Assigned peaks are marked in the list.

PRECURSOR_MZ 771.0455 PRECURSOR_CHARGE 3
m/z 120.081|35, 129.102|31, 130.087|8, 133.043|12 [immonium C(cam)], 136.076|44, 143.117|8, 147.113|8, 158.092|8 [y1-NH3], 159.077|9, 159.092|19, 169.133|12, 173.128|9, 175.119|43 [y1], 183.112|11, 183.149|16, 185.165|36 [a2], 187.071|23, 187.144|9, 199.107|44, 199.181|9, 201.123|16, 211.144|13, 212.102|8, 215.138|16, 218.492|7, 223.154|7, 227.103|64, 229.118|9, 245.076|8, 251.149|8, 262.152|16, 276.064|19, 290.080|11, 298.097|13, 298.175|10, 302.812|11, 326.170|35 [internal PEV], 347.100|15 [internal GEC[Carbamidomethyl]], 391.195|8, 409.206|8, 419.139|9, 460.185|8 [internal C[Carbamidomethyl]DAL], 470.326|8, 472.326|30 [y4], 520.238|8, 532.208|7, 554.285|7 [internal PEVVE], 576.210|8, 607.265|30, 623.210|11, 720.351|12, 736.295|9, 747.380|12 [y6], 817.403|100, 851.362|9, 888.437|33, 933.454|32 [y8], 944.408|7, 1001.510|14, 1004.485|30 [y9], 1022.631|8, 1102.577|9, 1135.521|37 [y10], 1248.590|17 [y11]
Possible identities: {"VLPEVVEC[Carbamidomethyl]HLMAGEC[Carbamidomethyl]DALIR": 0.90}
Chemical formula: C98H163N27O31S3; Explained intensity: 28%; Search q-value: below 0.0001; Taxon: Proteus mirabilis; Order not shown by the fragments: V1-H9, G13-E14, C15-D16, A17-I19
Another precursor seems to contribute: ADEC[Carbamidomethyl]FIC[Carbamidomethyl]DAQTLAPLSEESR, 3+, precursor 771.34. Ions: b2 187.071, y2 262.152, y3 391.195, y4 520.238, y5 607.265, b5 623.210, y6 720.351, b6 736.295, y7 817.403, y8 888.437, y10 1102.577

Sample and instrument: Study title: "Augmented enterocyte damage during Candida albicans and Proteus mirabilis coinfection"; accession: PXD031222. Species listed for the study: Candida albicans and Proteus mirabilis HI4320. The sample: strain: HI4320; medium: KBM cell culture medium; treatment: none (unconditioned medium); time: 5 h. Proteolysis was carried out with trypsin. MS used: Q Exactive HF.